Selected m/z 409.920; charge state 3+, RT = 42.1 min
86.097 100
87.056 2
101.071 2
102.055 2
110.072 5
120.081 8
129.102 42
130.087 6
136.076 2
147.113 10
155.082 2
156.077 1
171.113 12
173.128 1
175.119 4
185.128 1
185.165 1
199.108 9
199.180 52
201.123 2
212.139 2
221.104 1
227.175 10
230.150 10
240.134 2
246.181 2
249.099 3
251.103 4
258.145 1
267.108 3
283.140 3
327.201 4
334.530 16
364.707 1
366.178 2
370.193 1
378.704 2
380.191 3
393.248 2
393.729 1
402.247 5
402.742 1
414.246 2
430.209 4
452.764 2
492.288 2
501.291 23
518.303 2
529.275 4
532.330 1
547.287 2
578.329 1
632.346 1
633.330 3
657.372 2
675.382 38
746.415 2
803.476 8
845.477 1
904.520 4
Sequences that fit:
1. LIPTKPGQFVK - 99%
Modifications: none
Elemental formula: C59H98N14O14
Monoisotopic mass: 1226.7387 Da
Explained intensity: 86%
Backbone bonds with an ion: 8 of 10
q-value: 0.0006
From protein: Dynamin (GL50803_0014373, E2RU04)
Residues: 72-82
Annotation: y1 +K = 147.113, y2 +V = 246.181, y3 +F = 393.248, y5 +GQ = 578.329, y6 +P = 675.382, y7 +K = 803.476, y7^2 = 402.247, y8 +T = 904.520, y8^2 = 452.764, y9^2 +P = 501.291, y9^3 = 334.530, b2 +LI = 227.175, y1-18 = 129.102, y1-17 = 130.087, y7-17^2 = 393.729, y9-18^2 = 492.288, a2 = 199.180, int(PG) = 155.082, int(PT-28) = 171.113, int(PT) = 199.108, int(TK-18) = 212.139, int(TK) = 230.150, int(PGQ) = 283.140, int(PTK) = 327.201, int(PGQF) = 430.209, int(PGQFV) = 529.275, L/I immonium = 86.097, Q immonium = 101.071, F immonium = 120.081

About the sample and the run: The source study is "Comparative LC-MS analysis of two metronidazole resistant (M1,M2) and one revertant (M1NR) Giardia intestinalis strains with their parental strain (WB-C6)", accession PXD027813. The biological source of the sample is Giardia lamblia ATCC 50803. Recorded for this sample: material: trophozoite cells; medium: TYI-S-33; strain: WB-C6; genotype: parental, metronidazole sensitive. Protein cleavage by trypsin. The fragmentation method was HCD, and the measurements were made on Q Exactive Plus.